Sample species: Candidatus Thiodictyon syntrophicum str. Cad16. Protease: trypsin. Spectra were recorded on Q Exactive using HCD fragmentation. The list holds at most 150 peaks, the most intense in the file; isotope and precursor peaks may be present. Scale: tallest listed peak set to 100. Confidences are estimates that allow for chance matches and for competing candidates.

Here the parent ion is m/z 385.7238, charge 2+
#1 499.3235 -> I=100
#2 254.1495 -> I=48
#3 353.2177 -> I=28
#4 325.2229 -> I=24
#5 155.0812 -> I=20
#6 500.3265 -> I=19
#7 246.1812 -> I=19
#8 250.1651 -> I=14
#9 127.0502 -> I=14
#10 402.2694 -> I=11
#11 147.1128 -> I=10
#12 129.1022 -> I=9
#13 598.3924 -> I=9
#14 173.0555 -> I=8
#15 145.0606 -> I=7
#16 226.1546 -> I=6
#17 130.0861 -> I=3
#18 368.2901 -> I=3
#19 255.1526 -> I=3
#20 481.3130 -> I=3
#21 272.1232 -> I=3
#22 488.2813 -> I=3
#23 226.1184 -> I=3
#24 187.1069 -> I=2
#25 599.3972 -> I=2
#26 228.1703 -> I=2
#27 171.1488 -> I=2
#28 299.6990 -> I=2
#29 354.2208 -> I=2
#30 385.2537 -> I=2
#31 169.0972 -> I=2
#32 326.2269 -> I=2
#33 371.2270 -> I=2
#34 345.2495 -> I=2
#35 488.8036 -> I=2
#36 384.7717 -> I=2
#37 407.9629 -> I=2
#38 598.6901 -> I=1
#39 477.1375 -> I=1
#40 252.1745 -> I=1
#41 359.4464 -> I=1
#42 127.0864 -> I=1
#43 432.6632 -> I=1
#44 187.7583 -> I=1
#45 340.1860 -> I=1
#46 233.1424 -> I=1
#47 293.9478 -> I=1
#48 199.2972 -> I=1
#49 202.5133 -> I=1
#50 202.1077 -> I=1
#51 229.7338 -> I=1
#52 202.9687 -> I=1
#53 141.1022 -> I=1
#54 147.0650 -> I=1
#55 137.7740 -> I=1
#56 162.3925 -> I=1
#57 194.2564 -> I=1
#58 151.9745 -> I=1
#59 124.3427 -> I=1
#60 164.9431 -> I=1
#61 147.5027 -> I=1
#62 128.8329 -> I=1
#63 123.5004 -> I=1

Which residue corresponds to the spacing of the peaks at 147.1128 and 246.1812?
They sit 99.0684 apart, and that matches valine (V) (residue mass 99.0684).

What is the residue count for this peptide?
Peptide length = 8 residues.

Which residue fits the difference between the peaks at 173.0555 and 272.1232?
The distance between the peaks is 99.0677, which fits the residue mass of valine (V), 99.0684.

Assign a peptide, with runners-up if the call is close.
#1 GDVPGVVK (99%)

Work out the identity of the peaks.
PG-CO internal 127.09, y1-H2O 129.10, y1-NH3 130.09, a2 145.06, y1 147.11, PG internal 155.08, b2 173.06, y2-H2O 228.17, y2 246.18, y5++ 250.17, VPG internal 254.15, VPG internal M+1 255.15, b3 272.12, y6++ 299.70, y3 345.25, VPGV internal 353.22, VPGV internal M+1 354.22, y4 402.27, y5 499.32, y5 M+1 500.33, y6 598.39, y6 M+1 599.40

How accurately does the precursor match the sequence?
A theoretical m/z of 385.7240 puts the error at -0.5 ppm.

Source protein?
Small ribosomal subunit protein uS14 (rpsN, A0A2K8UDI6), residues 91 to 98.